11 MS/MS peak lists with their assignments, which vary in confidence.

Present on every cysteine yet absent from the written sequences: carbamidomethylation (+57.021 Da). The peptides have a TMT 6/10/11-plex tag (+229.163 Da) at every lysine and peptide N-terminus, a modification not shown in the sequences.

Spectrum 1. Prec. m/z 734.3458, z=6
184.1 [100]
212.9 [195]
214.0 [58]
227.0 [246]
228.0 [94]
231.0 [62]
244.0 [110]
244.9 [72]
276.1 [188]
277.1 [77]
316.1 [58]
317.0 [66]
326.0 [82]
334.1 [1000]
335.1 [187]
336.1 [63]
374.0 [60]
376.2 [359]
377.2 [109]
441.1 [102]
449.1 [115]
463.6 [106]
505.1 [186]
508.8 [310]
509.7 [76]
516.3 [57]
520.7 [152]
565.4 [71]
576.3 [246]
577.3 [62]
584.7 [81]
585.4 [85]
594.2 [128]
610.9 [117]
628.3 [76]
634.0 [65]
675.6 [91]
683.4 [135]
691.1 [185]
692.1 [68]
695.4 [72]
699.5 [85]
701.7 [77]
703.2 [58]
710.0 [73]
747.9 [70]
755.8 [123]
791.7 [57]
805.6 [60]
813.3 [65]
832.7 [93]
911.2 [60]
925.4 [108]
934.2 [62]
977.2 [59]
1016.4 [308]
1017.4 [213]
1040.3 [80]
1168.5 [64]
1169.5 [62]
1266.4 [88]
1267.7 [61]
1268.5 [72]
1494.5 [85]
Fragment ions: no ion series assigned
Candidates, best first: no reliable match

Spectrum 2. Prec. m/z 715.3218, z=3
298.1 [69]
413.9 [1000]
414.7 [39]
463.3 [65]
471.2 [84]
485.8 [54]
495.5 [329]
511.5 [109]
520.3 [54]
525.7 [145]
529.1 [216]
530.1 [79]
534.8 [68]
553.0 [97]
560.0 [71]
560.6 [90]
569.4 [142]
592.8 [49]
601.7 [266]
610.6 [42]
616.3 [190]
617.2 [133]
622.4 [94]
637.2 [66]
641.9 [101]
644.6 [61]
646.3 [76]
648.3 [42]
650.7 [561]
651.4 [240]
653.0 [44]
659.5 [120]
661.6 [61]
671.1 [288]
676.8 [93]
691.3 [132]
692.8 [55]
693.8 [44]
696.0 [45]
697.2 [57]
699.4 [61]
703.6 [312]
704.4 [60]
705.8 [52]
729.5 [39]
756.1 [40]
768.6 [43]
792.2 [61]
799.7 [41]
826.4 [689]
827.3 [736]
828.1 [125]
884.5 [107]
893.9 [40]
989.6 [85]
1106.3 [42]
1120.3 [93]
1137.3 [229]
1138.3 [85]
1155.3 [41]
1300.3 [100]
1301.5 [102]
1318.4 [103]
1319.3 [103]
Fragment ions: no ion series assigned
Candidates, best first: no peptide assigned

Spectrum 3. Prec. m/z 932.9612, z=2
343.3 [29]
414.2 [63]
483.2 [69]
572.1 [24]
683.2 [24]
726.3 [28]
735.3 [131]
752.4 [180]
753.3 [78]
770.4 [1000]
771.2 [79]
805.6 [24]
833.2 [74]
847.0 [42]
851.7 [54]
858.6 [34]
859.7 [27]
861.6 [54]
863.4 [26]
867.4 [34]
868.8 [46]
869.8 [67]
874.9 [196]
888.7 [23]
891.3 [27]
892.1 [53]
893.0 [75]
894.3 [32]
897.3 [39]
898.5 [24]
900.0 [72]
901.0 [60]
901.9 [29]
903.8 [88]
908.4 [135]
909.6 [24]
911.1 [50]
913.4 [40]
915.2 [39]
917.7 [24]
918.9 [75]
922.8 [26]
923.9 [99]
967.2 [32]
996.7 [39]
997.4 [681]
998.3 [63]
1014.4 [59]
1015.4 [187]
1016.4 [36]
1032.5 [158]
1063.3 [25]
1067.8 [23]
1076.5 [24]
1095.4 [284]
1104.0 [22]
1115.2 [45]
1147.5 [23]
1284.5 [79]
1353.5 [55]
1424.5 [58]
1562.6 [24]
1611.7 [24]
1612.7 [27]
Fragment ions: 343.3 is b1+ | 414.2 is b2+ | 483.2 is b3-H3PO4+ | 572.1 is y5+ | 726.3 is y12++ | 735.3 is b5-H3PO4+ | 752.4 is y7-H2O+ | 770.4 is y7+ | 771.2 is y7+ M+1 | 833.2 is b5+ | 867.4 is y8-H2O+ | 923.9 is precursor-H2O++ | 997.4 is b7-H3PO4+ | 998.3 is b7-H3PO4+ M+1 | 1014.4 is y9-H2O+ | 1015.4 is y9-NH3+ | 1016.4 is y9-NH3+ M+1 | 1032.5 is y9+ | 1095.4 is b7+ | 1147.5 is y10+ | 1284.5 is y11+ | 1353.5 is y12-H3PO4+ | 1424.5 is y13-H3PO4+ | 1562.6 is b12+
Candidates, best first:
- IAS[Phospho]HDFDPTGLVQR | 0.99
Modified residues: phosphorylation on S3 | Backbone bonds with an ion: 8 of 13

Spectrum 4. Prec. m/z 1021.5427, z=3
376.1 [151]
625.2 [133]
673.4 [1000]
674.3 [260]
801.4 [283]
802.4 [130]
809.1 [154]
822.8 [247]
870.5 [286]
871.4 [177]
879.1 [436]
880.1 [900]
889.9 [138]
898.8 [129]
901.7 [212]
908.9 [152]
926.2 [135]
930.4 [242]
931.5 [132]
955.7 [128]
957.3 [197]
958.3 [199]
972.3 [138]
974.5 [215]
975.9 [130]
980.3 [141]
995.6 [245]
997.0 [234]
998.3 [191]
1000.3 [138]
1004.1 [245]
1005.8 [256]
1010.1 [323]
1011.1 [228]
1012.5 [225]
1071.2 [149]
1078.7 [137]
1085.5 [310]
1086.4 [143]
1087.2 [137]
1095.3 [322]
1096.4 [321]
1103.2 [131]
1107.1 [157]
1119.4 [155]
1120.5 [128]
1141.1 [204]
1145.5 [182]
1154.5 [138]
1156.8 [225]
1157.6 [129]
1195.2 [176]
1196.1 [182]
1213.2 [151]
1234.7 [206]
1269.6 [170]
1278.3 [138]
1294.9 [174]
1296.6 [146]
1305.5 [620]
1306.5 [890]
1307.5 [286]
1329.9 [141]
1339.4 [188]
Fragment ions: no ion series assigned
Candidates, best first: no confident match

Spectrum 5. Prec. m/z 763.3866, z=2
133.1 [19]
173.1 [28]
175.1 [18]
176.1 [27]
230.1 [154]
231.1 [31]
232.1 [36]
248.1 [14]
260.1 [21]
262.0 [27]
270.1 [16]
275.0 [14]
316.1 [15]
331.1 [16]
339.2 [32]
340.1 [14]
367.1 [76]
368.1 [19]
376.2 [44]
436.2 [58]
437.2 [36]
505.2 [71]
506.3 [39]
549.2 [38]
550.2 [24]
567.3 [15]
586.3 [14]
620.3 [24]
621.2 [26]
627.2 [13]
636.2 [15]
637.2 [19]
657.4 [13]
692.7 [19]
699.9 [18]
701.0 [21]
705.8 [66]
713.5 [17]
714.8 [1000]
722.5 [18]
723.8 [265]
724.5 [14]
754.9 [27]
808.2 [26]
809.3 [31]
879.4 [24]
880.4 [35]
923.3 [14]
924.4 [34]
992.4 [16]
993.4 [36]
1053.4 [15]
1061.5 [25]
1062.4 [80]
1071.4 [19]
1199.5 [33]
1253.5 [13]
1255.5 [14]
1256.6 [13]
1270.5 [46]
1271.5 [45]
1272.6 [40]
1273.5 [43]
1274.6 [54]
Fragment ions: 339.2 is a1+ | 367.1 is b1+ | 368.1 is b1+ M+1 | 376.2 is y1+ | 436.2 is b2-H3PO4+ | 505.2 is y2+ | 549.2 is b3-H3PO4+ | 714.8 is precursor-H3PO4++ | 879.4 is y6+ | 923.3 is b7-H3PO4+ | 993.4 is a7+ | 1061.5 is y8-H3PO4+
Candidates, best first:
- HS[Phospho]LASTDEK | 0.85
- HSLAS[Phospho]TDEK | 0.10
Localization is not certain.
Modified residues: phosphorylation on S2 | Backbone bonds with an ion: 4 of 8 | Protein match: Prolow-density lipoprotein receptor-related protein 1 (LRP1, Q07954)

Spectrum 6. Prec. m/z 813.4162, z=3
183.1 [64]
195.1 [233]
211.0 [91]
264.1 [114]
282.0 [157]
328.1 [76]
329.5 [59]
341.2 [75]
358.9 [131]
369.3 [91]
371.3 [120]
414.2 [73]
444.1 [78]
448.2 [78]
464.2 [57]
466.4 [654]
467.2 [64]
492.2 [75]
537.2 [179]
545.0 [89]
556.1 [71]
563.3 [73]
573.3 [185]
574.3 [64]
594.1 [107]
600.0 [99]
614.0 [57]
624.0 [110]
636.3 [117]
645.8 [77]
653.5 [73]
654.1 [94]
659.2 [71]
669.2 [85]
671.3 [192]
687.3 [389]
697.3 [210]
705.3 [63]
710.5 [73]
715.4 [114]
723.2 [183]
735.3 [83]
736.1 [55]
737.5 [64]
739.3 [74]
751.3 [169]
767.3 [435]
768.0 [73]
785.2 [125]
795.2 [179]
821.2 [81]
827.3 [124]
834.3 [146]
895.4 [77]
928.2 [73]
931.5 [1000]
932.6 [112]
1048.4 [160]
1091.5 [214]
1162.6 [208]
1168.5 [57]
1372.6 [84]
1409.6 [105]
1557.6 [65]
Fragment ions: 369.3 is y7++ or y3+ | 448.2 is y4-H2O+ | 466.4 is y4+ or y9++ | 537.2 is y5+ | 654.1 is b4-H2O+ | 687.3 is b5-H3PO4+ or y13++ | 705.3 is b12-H3PO4++ | 737.5 is y7+ | 767.3 is b5-H2O+ | 785.2 is b5+ | 827.3 is y16++ | 834.3 is y8+ | 931.5 is y9+ | 932.6 is y9+ M+1 | 1048.4 is b8-H2O+ | 1091.5 is y10+ | 1162.6 is y11+ | 1372.6 is y13+ | 1409.6 is b12-H3PO4+
Candidates, best first:
- STS[Phospho]SIPPSPLACPPISAPPPR | 0.40
- S[Phospho]TSSIPPSPLACPPISAPPPR | 0.30
- ST[Phospho]SSIPPSPLACPPISAPPPR | 0.25
Localization is not certain.
Protein match: Microtubule-associated serine/threonine-protein kinase 3 (MAST3, O60307)

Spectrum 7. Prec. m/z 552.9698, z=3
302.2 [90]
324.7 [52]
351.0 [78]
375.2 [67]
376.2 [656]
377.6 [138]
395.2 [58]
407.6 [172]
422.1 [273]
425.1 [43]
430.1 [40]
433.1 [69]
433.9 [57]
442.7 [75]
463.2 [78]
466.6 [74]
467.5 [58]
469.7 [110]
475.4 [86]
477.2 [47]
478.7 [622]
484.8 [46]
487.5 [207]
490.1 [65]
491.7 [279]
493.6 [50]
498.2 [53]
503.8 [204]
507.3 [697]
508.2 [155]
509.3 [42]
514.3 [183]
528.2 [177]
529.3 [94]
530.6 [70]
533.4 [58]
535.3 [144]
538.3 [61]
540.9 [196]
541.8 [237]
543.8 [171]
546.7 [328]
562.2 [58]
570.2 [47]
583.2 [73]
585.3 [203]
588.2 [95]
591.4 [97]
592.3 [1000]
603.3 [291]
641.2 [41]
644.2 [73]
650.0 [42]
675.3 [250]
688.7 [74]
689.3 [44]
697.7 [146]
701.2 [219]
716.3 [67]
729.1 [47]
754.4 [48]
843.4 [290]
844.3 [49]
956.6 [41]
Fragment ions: 302.2 is y4-H3PO4++ | 376.2 is y1+ | 407.6 is y5++ | 422.1 is b7++ | 430.1 is b2+ | 442.7 is y7-H3PO4++ | 477.2 is y2+ | 478.7 is b8++ | 491.7 is y7++ | 507.3 is b9++ | 535.3 is y8++ | 541.8 is b10-H3PO4++ | 570.2 is b4-H2O+ | 588.2 is b4+ | 592.3 is b11-H3PO4++ | 603.3 is y4-H3PO4+ | 644.2 is y3+ | 675.3 is b5+ | 701.2 is y4+ | 716.3 is y5-H3PO4+ | 754.4 is b6-H2O+ | 843.4 is b7+ | 844.3 is b7+ M+1 | 956.6 is b8+
Candidates, best first:
- SLSASPALGS[Phospho]TK | 0.90
- SLSASPALGST[Phospho]K | 0.05
Localization is not certain.
Modified residues: phosphorylation on S10 | Backbone bonds with an ion: 8 of 11 | Protein match: NAD kinase (NADK, O95544)

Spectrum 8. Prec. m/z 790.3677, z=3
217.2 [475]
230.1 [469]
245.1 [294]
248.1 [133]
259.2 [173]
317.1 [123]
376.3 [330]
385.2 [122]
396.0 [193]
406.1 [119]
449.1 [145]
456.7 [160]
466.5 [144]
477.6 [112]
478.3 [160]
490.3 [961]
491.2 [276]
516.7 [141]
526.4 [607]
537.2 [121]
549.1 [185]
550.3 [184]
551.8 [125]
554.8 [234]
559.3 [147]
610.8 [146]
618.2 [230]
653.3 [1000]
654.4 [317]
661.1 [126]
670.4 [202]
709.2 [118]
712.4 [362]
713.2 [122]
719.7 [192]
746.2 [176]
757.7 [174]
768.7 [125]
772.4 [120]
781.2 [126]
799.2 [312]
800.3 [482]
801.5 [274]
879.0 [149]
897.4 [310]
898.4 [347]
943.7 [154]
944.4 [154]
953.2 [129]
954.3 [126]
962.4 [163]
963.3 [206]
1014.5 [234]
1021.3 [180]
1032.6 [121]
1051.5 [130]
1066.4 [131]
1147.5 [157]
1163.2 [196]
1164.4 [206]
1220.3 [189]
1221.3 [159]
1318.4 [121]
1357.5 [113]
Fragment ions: 317.1 is b1+ | 376.3 is y1+ | 490.3 is y2+ | 491.2 is y2+ M+1 | 526.4 is y7++ | 554.8 is y8++ | 610.8 is b9-H3PO4++ | 653.3 is y3+ | 654.4 is y3+ M+1 | 712.4 is b4-H3PO4+ | 713.2 is b4-H3PO4+ M+1 | 757.7 is precursor-H3PO4+++ | 800.3 is y4+ | 801.5 is y4+ M+1 | 897.4 is b5+ or y5+ | 962.4 is b6-H3PO4+ | 1051.5 is y7+ | 1147.5 is b7+ | 1318.4 is b9+
Candidates, best first:
- SYS[Phospho]YSYSNGPGPFYNK | 0.45
- SYSYS[Phospho]YSNGPGPFYNK | 0.30
- SYSYSYS[Phospho]NGPGPFYNK | 0.10
- S[Phospho]YSYSYSNGPGPFYNK | 0.10
Localization is not certain.
Protein match: Platelet endothelial aggregation receptor 1 (PEAR1, Q5VY43)

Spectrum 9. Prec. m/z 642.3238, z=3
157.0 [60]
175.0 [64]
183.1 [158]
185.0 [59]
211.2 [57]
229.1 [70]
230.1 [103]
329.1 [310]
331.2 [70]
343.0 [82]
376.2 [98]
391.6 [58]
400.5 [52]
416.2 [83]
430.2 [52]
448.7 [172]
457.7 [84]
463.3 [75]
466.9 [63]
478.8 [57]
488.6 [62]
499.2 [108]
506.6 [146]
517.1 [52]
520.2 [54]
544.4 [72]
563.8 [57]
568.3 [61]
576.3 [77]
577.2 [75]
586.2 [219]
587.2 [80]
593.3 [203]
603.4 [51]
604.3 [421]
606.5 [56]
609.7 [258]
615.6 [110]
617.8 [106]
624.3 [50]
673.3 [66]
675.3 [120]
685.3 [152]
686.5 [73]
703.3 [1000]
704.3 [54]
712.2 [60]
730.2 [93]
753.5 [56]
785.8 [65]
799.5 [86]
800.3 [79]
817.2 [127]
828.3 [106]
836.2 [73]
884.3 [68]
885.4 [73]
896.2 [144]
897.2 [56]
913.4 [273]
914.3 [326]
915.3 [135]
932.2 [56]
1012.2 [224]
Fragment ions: 157.0 is y1-H2O+ | 175.0 is y1+ | 329.1 is y3+ or b1+ | 416.2 is y4+ | 430.2 is b2+ | 457.7 is y10-H3PO4++ or b7++ | 499.2 is b3-H2O+ | 506.6 is y10++ | 517.1 is b3+ | 576.3 is a4+ | 586.2 is y6-H3PO4+ | 587.2 is y6-H3PO4+ M+1 | 604.3 is b4+ | 609.7 is precursor-H3PO4+++ | 673.3 is y7-H3PO4+ | 685.3 is b5-H2O+ | 686.5 is b5-H2O+ M+1 | 703.3 is b5+ | 704.3 is b5+ M+1 | 817.2 is y9-H3PO4+ | 828.3 is y8+ | 913.4 is b7+ | 914.3 is y10-H3PO4+ | 1012.2 is y10+
Candidates, best first:
- VTSSVPLPSGSTS[Phospho]SPGR | 0.45
- VTSSVPLPSGSTSS[Phospho]PGR | 0.40
- VTSSVPLPSGST[Phospho]SSPGR | 0.10
Localization is not certain.
Protein match: Sorting nexin-17 (SNX17, Q15036)

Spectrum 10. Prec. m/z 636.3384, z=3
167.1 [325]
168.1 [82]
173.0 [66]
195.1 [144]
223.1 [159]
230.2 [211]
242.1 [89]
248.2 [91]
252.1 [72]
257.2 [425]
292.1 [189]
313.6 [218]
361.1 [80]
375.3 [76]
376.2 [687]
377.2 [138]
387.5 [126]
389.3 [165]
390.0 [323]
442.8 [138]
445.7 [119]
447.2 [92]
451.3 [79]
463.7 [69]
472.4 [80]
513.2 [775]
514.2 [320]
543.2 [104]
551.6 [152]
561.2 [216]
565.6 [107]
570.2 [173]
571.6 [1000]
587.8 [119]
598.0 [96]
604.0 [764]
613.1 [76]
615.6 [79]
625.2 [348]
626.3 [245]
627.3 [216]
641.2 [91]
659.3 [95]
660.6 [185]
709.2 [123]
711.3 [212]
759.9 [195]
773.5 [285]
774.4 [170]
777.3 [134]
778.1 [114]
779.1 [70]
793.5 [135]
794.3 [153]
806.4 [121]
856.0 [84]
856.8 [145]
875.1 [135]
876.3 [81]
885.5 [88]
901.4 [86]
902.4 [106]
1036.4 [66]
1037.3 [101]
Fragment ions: 376.2 is y1+ | 377.2 is y1+ M+1 | 543.2 is y2+ | 604.0 is precursor-H3PO4+++ | 625.2 is y8++
Candidates, best first:
- KANQLSS[Phospho]PS[Phospho]K | 0.55
- KANQLS[Phospho]SPS[Phospho]K | 0.05
- KANQLS[Phospho]S[Phospho]PSK | 0.05
Localization is not certain.

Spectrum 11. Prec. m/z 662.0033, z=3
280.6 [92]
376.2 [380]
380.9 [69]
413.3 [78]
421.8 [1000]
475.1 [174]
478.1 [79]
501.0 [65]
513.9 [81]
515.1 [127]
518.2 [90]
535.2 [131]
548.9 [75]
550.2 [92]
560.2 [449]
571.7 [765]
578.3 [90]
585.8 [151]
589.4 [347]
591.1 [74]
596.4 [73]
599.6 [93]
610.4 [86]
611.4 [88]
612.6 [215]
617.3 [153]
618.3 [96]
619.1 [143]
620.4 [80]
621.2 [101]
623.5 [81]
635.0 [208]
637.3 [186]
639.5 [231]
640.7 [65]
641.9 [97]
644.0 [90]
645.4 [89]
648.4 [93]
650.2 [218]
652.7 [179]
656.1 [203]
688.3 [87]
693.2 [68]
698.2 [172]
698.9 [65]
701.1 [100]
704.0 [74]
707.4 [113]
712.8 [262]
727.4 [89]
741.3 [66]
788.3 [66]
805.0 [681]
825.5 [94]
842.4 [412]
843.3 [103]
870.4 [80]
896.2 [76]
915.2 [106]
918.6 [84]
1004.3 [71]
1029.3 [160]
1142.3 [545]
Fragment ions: 376.2 is y1+ | 421.8 is y6++ | 475.1 is y2+ | 478.1 is y7++ | 515.1 is b7++ | 535.2 is y8++ | 571.7 is b8++ | 589.4 is y3+ | 611.4 is b9-H2O++ | 620.4 is b9++ | 656.1 is precursor-H2O+++ | 688.3 is y4+ | 698.2 is b11++ | 701.1 is b4+ | 805.0 is b13++ | 825.5 is y13-H2O++ or y6-NH3+ | 842.4 is y6+ | 843.3 is y6+ M+1 | 915.2 is b6+ | 1029.3 is b7+ | 1142.3 is b8+
Candidates, best first:
- SS[Phospho]GCDVNLPGVNVK | 0.70
- S[Phospho]SGCDVNLPGVNVK | 0.30
Localization is not certain.
Protein match: Neuroblast differentiation-associated protein AHNAK (AHNAK, Q09666)

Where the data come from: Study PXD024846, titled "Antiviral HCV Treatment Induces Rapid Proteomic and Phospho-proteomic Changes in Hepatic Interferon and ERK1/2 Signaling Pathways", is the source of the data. The sample derives from Homo sapiens. The study asks how the liver proteome and phosphoproteome change when chronic hepatitis C is treated with direct-acting antivirals. Paired liver biopsies from 8 patients, taken before and immediately after treatment, were TMT-labelled and analysed for global proteins and phosphopeptides. The mass spectrometer used for acquisition was Orbitrap Fusion. Fragment tolerance: 0.5 m/z.